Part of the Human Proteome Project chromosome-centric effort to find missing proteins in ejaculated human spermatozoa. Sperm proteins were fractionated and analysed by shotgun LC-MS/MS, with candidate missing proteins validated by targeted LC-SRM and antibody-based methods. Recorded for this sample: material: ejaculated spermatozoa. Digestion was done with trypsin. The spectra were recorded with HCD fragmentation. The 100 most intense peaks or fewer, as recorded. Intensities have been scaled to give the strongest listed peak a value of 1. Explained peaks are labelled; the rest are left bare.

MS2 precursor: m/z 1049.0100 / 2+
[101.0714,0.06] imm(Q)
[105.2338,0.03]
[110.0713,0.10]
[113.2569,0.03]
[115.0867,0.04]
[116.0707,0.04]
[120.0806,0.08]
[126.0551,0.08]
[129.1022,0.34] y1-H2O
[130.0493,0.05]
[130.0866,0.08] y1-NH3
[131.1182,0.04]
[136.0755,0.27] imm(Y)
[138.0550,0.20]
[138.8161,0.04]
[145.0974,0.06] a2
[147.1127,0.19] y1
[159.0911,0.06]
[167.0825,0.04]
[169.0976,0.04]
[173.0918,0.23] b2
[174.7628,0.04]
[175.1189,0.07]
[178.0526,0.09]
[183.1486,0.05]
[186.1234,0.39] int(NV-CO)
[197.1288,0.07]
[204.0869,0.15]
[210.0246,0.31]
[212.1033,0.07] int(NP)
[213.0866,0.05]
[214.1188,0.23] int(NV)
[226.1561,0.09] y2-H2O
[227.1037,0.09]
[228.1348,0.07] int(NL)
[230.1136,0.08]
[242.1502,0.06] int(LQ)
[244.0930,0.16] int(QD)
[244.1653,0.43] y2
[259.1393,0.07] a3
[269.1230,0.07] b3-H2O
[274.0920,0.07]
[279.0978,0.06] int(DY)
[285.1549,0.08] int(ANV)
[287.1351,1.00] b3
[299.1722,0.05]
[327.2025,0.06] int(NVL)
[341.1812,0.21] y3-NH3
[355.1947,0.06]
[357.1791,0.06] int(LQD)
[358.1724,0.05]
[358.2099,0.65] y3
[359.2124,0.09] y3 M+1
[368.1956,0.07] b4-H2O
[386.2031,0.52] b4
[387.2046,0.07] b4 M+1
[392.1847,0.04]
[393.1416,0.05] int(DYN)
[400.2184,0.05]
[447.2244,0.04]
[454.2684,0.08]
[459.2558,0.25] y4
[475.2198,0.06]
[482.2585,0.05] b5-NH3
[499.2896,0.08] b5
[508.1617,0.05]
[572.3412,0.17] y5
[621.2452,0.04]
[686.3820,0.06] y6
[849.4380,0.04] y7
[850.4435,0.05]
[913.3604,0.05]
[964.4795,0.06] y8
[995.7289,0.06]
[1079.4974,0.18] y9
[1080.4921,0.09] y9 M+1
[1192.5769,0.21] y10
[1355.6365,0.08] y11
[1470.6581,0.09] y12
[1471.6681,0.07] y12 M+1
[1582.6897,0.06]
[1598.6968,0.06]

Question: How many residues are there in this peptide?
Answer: It has 18 residues.

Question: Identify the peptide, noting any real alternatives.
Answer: TANVLQDYLDDYNLTNPK
Confidence: 0.99

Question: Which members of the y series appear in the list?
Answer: y1, y2, y3, y4, y5, y6, y7, y8, y9, y10, y11 and y12.

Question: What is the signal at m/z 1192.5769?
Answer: Ion y10 is the peak at m/z 1192.5769: the last 10 residues (LDDYNLTNPK), charge 1+.

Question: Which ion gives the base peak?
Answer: The identity of the m/z 287.1351 peak is b3: the first 3 residues (TAN), charge 1+.

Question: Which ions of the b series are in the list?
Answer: b2, b3, b4 and b5.